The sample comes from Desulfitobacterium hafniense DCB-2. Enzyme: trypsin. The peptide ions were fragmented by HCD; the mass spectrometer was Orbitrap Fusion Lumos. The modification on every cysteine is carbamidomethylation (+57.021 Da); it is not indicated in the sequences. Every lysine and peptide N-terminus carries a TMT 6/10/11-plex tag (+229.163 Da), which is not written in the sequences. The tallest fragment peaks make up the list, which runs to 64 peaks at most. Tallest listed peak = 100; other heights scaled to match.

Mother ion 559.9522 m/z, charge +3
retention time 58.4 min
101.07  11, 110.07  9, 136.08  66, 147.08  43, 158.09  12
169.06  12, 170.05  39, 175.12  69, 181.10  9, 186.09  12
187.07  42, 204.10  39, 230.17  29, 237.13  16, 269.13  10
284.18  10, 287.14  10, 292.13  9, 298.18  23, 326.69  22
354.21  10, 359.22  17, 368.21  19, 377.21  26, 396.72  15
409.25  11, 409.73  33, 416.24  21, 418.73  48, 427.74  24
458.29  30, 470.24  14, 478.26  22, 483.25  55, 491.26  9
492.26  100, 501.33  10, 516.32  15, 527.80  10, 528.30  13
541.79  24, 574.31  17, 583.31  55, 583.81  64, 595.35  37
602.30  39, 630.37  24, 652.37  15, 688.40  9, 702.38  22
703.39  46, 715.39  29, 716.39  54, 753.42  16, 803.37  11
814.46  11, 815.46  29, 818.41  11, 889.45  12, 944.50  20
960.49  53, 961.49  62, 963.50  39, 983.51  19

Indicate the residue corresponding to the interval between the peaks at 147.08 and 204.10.
Observed 57.02, residue mass 57.02, matched to glycine (G).

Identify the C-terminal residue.
Q = glutamine.

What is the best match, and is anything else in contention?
{"EVHGTTEVTYQGQ": 0.99}

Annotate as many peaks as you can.
imm. Q 101.07, imm. H 110.07, imm. Y 136.08, y1 147.08, y2-H2O 186.09, y2-NH3 187.07, y2 204.10, tag ion 230.17, int(YQ) 292.13, b3++ 298.18, b4++ 326.69, b1 359.22, b5-H2O++ 368.21, b5++ 377.21, b6-H2O++ 418.73, b6++ 427.74, b2 458.29, b7-H2O++ 483.25, b7++ 492.26, b8++ 541.79, b9-H2O++ 583.31, b9-H2O++ 13C 583.81, b3 595.35, b4 652.37, b5 753.42, b7 983.51

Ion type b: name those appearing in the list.
b1, b2, b3, b4, b5, b6, b7 and b8.

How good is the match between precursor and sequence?
The theoretical value, m/z 559.9476, yields a relative error of +8.3 ppm.

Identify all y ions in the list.
y1 and y2.

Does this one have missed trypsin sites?
Zero.